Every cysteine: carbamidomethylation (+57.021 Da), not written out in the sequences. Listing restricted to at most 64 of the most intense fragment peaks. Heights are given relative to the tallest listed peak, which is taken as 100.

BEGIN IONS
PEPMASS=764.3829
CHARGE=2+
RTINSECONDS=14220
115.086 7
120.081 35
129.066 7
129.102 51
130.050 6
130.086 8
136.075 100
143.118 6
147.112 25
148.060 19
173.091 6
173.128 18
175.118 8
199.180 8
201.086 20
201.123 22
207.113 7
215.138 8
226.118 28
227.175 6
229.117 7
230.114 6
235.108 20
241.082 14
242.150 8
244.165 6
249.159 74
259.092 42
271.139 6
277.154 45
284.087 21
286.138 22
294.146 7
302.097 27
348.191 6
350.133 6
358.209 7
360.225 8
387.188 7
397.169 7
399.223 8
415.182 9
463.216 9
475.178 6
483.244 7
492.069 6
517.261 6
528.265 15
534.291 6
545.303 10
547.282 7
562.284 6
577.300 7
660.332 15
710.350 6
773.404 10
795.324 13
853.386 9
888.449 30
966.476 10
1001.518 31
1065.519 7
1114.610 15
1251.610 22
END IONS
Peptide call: LYADVIDKVYAEE
Match confidence: high
Competing matches: nothing close
Modified residues: none
Formula: C70H106N14O24
Theoretical neutral mass: 1526.7504 Da
Precursor error: +0.5 ppm
Share of listed intensity explained: 39%
Bond coverage: 6 of 12
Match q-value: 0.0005
Protein match: long-chain-fatty-acid--CoA ligase (TRIADDRAFT_49993, B3RRR3)
Peak identities: 148.060 [y(1)]; 853.386 [y(7)]; 966.476 [y(8)]; 1251.610 [y(11)]; 277.154 [b(2)]; 348.191 [b(3)]; 463.216 [b(4)]; 562.284 [b(5)]; 130.050 [y(1)-H2O]; 259.092 [y(2)-H2O]; 249.159 [a(2)]; 534.291 [a(5)]; 286.138 [ADV internal]; 350.133 [YAD internal]; 399.223 [ADVI internal]; 136.075 [Imm-Y]
Probably co-isolated: EGDLLLDIDGQNVK [z=2] - 147.112 [y(1)]; 302.097 [b(3)]; 360.225 [y(3)]; 415.182 [b(4)]; 528.265 [b(5)]; 545.303 [y(5)]; 660.332 [y(6)]; 1001.518 [y(9)]; 1114.610 [y(10)]

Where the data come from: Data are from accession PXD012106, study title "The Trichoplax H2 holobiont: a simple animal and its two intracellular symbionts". In terms of species, the sample is from Trichoplax sp. H2. Conditions of this sample: material: whole animals. The proteins were cleaved with trypsin. How were the spectra acquired? On Q Exactive, using HCD.